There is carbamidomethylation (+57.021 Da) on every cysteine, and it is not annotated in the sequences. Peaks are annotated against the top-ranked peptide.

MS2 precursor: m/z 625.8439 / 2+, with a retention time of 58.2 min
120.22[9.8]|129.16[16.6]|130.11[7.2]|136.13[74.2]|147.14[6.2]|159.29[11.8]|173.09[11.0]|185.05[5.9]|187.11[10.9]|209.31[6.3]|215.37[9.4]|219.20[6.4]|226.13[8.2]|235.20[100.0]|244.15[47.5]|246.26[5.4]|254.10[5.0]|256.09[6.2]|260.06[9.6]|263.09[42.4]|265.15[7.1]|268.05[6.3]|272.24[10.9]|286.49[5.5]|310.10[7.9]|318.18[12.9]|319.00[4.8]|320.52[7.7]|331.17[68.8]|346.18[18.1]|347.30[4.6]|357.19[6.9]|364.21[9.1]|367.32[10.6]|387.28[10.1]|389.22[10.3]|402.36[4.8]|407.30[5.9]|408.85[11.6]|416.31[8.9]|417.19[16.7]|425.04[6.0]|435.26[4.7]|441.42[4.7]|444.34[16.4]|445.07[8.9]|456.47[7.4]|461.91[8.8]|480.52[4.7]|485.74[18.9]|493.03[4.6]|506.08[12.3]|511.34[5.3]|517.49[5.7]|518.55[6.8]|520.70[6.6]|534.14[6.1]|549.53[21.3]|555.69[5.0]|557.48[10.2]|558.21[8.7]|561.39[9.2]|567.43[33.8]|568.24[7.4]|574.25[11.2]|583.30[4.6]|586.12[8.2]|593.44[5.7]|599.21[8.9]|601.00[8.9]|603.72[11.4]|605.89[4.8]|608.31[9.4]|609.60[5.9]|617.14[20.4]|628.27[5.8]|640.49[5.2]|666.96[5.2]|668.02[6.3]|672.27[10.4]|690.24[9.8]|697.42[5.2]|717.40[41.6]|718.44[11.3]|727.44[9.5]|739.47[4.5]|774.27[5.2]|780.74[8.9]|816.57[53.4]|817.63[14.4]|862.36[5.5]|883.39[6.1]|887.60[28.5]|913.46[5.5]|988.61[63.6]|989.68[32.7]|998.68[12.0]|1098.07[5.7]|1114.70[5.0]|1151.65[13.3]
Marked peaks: 147.14 [y1 +K] | 244.15 [y2 +P] | 331.17 [y3 +S] | 444.34 [y4 +L] | 557.48 [y5 +I] | 717.40 [y6 +C] | 816.57 [y7 +V] | 408.85 [y7^2+] | 887.60 [y8 +A] | 988.61 [y9 +T] | 1151.65 [y10 +Y] | 263.09 [b2 +VY] | 364.21 [b3 +T] | 435.26 [b4 +A] | 129.16 [y1-H2O] | 226.13 [y2-H2O] | 567.43 [y10-H2O^2+] | 346.18 [b3-H2O] | 417.19 [b4-H2O] | 235.20 [a2] | 407.30 [a4] | 617.14 [parent-H2O^2+] | 136.13 [immonium Y] | 718.44 [y6 isotope] | 817.63 [y7 isotope] | 989.68 [y9 isotope]
Ranking:
1. VYTAVCILSPK, 99%
Mods: only the fixed ones
Molecular formula: C57H95N13O16S
Calculated mass: 1249.6740 Da
Precursor mass error: -0.6 ppm
Matched intensity: 57%
Bonds covered: 10 of 10
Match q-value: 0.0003

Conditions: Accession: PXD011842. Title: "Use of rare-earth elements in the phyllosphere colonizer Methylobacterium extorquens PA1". Species of origin: Methylorubrum extorquens PA1. Sample details: strain: PA1; material: bacterial cells. Digestion was done with trypsin. Fragmentation by HCD; spectra measured on Orbitrap Fusion. Fragments were measured at unit resolution, so match them within 0.5 m/z.